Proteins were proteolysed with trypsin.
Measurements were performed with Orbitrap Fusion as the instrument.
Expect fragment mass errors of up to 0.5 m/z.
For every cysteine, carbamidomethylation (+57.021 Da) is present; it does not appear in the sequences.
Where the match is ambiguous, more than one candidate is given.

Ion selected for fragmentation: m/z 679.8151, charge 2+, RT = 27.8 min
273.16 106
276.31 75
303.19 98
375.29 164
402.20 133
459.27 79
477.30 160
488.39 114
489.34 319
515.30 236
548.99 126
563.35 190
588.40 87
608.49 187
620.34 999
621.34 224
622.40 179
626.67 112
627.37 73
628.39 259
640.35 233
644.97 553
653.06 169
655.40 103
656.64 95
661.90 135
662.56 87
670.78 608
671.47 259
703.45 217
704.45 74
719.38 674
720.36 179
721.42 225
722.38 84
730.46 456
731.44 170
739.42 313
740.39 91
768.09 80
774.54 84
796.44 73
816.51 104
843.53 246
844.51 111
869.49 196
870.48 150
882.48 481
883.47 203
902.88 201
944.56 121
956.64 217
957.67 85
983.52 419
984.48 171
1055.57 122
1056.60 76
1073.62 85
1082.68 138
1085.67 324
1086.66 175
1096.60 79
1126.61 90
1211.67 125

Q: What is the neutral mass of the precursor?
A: Subtract 1.00728 from the m/z and multiply the result by 2: 1357.616 Da.

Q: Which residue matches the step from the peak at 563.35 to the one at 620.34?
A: gap=56.99; residue=glycine (G); residue mass=57.02

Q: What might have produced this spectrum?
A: FDLTYVGSDGER
Confidence in the match: very strong, 99%
Next best: none

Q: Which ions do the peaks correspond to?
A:
563.35,y(5)
620.34,y(6) +G
719.38,y(7) +V
882.48,y(8) +Y
983.52,y(9) +T
1096.60,y(10) +L
548.99,y(10)++
1211.67,y(11) +D
477.30,b(4)
640.35,b(5) +Y
739.42,b(6) +V
796.44,b(7) +G
1055.57,b(10) +SDG
721.42,b(6)-H2O
670.78,precursor-H2O++
621.34,y(6) isotope
720.36,y(7) isotope
722.38,b(6)-H2O isotope
740.39,b(6) isotope
984.48,y(9) isotope
1056.60,b(10) isotope